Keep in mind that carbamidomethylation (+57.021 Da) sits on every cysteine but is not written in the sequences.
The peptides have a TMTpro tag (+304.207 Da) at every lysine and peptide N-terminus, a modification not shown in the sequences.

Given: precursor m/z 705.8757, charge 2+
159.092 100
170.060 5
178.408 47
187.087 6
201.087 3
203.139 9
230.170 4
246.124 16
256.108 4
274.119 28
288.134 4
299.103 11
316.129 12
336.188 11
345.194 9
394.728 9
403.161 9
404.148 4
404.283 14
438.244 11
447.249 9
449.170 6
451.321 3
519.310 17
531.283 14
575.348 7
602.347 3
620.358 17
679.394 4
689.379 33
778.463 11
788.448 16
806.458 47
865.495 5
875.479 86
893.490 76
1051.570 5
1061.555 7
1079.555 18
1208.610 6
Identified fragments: 159.092 = immonium W, 875.479 = b6-H2O, 893.490 = b6, 806.458 = b5, 689.379 = b4-H2O, 274.119 = SW internal, 519.310 = b2, 620.358 = b3, 246.124 = SW-CO internal, 788.448 = b5-H2O, 404.283 = b1, 316.129 = WE internal, 778.463 = a5, 203.139 = y2, 403.161 = SWE internal, 1061.555 = b7-H2O, 1208.610 = b8, 865.495 = a6, 288.134 = WE-CO internal, 256.108 = SW-H2O internal, 201.087 = EA internal, 602.347 = b3-H2O
Leading candidate: VDTSVSWEAL, almost certain, 99%
Mods: only the fixed ones; Precursor mass error: +0.4 ppm; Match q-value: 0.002

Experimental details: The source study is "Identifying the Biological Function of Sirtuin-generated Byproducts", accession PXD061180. The biological source of the sample is Homo sapiens. Recorded for this sample: strain: HCT116; material: cell lysate; extract: soluble fraction after 48-58 °C heat gradient; multiplexed treatments: water control, O-acetyl-ADP-ribose, ADP-ribose, nicotinamide, NAD, AMP (1 mM each). The protein sample was treated with trypsin for digestion. Recorded with HCD fragmentation (instrument: Orbitrap Fusion Lumos).